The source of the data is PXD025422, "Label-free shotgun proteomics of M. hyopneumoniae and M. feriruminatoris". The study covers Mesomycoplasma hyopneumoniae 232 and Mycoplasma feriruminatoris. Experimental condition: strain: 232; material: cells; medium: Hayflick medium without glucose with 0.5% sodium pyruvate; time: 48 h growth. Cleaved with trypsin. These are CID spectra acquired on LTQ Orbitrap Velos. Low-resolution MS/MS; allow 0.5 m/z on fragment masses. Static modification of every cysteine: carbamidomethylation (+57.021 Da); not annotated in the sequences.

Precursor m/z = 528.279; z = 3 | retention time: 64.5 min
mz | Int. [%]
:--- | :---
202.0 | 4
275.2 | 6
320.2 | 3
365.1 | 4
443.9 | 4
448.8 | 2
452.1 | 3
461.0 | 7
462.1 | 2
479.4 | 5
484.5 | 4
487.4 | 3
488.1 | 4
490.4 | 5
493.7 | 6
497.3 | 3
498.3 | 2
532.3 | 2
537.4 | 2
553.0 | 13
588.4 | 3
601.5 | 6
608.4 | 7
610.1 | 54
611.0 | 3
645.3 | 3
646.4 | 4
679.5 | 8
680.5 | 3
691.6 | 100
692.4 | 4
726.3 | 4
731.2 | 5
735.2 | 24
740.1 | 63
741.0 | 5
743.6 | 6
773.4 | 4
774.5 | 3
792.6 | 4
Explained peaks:
275.2 → y2 +KK
537.4 → y4 +FD
608.4 → y5 +A
679.5 → y6 +A
792.6 → y7 +L
461.0 → y8^2+ +Q
553.0 → y10^2+ +AI
610.1 → y11^2+ +N
691.6 → y12^2+ +Y
735.2 → y13^2+ +S
365.1 → b3 +NSY
532.3 → b5-H2O
645.3 → b6-H2O
773.4 → b7-H2O
680.5 → y6 M+1
Proposed peptide: NSYNAIQLAAFDKK
ID confidence: firm, 99%
Not ruled out: -
Modified residues: none | Molecular formula: C71H111N19O22 | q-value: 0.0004 | Protein: Large ribosomal subunit protein uL3 (rplC, Q601L5) | Residues: 43-56 | Taxon: Mesomycoplasma hyopneumoniae | Neutral mass: 1581.815 Da | Residues the ladder does not order: A5-I6, F11-D12